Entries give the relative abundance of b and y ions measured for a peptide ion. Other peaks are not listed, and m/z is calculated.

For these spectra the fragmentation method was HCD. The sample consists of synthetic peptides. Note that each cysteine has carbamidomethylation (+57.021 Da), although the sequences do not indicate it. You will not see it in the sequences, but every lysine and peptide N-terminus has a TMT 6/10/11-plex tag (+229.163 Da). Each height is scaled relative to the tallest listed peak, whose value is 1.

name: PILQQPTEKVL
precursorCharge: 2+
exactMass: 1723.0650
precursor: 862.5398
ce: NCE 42
Mz: [440.307, 553.391, 681.450, 915.571, 809.508, 588.428, 231.170, 327.223, 717.471, 747.458, 1136.651, 818.518, 1043.630, 1171.688, 1284.772, 796.992, 1007.609, 1397.857]
i: [1.00, 0.64, 0.52, 0.51, 0.36, 0.24, 0.11, 0.09, 0.09, 0.08, 0.06, 0.05, 0.05, 0.05, 0.05, 0.02, 0.02, 0.01]
assignment: ["b2", "b3", "b4", "y6", "b5", "y3", "y2", "b1", "y4", "b9²⁺", "b8", "y5", "y7", "y8", "y9", "b10²⁺", "b7", "y10"]

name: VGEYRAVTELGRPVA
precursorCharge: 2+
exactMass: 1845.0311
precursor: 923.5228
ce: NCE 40
Mz: [515.303, 286.176, 612.383, 329.239, 780.938, 617.835, 1012.579, 666.375, 386.260, 702.888, 941.541, 674.377, 834.467, 1234.663, 678.366, 842.473, 1404.768, 829.465, 189.123, 741.425, 499.299, 1331.743, 905.504, 502.790, 1347.747]
i: [1.00, 0.98, 0.85, 0.83, 0.82, 0.55, 0.55, 0.52, 0.40, 0.37, 0.31, 0.28, 0.28, 0.26, 0.25, 0.25, 0.25, 0.22, 0.20, 0.20, 0.18, 0.17, 0.12, 0.09, 0.09]
assignment: ["b3", "y3", "y6", "b1", "b12²⁺", "b9²⁺", "y10", "y12²⁺", "b2", "b11²⁺", "y9", "b10²⁺", "b5", "b9", "b4", "y8", "b11", "b13²⁺", "y2", "y7", "y5", "y12", "b6", "b7²⁺", "b10"]